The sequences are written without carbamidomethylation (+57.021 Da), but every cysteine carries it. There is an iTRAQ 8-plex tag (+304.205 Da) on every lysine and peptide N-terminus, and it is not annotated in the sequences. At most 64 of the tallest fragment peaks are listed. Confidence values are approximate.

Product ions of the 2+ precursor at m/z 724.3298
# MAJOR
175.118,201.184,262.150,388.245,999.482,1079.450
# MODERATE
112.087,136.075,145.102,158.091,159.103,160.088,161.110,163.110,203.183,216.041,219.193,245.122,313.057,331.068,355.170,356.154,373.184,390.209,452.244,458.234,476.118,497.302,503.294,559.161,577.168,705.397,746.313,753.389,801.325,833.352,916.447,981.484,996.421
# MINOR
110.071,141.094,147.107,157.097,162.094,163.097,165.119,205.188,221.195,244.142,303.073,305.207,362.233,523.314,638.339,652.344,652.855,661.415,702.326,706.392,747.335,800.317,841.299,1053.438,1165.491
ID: M(ox)YSY(ph)IQSR
Match confidence: probable, 90%
Other possibilities: M(ox)Y(ph)SYIQSR - outside chance, 10%
Same sequence; the site is what is uncertain.
Modified residues: oxidation on M1 and phosphorylation on Y4 | Chemical formula: C53[13C]7H95N15[15N]O21PS | Calculated monoisotopic mass: 1446.6521 Da | Mass error: -4.9 ppm | Intensity explained: 35% | Bonds covered: 7 of 7 | Neutral mass: 1446.645 Da | Order taken from the database: none
Interpreted peaks (top candidate):
175.118 y1
262.150 y2
136.075 Y immonium
216.041 Y(ph) immonium
996.421 y7
390.209 y3
452.244 b1
158.091 y1-NH3
112.087 R-NH3 immonium
833.352 y6
503.294 y4
245.122 y2-NH3
373.184 y3-NH3
746.313 y5
638.339 b3-CH4SO
244.142 y2-H2O
702.326 b3
305.207 intact tag

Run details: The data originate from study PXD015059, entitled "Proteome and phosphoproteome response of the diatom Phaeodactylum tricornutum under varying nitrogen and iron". Species: Phaeodactylum tricornutum. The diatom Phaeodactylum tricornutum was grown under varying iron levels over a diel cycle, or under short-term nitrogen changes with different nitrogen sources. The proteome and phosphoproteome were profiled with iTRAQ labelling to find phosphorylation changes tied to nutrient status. Experimental condition: material: cells; fraction: fraction 2. The instrument in this experiment was LTQ Orbitrap Velos.